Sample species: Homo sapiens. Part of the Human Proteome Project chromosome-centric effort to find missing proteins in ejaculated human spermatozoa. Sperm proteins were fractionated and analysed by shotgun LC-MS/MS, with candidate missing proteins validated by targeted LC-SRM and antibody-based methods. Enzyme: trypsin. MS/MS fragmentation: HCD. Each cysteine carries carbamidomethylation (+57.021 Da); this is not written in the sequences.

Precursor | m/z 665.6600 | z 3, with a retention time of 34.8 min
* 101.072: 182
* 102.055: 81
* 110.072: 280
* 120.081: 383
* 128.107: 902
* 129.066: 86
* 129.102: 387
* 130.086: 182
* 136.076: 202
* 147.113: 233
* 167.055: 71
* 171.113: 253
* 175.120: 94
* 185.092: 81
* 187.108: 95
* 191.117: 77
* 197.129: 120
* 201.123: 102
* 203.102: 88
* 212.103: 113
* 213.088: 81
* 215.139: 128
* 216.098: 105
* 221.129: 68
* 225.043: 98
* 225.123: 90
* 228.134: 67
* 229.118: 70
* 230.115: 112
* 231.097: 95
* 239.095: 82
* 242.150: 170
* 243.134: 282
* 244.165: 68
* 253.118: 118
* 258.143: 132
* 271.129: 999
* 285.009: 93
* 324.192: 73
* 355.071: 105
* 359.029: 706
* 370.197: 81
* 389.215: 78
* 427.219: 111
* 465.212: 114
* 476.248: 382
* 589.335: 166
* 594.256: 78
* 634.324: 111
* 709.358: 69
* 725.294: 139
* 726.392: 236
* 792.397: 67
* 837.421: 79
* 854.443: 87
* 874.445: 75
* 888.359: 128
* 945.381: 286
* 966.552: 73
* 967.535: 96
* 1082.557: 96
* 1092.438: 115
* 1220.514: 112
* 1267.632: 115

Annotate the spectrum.
y1 147.113, y3 389.215, y4 476.248, y5 589.335, y6 726.392, y7 854.443, y8 967.535, y9 1082.557, y11 1267.632, y11^2+ 634.324, b2 271.129, b3 370.197, b4 427.219, y1-18 129.102, y1-17 130.086, y2-17 258.143, y4-17^2+ 230.115, y6-17 709.358, y7-17 837.421, b2-18 253.118, a1 128.107, a2 243.134, int GA 129.066, int IS 201.123, int TE-28 203.102, int TE-18 213.088, int VGA 228.134, int DL 229.118, int TE 231.097, int LQ 242.150, imm. Q 101.072, imm. E 102.055, imm. H 110.072

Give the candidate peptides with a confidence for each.
(+42.01)-LDVGATEGQDLQHISNQK [0.90]

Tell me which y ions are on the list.
y1, y3, y4, y5, y6, y7, y8, y9 and y11.

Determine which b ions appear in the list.
b2, b3 and b4.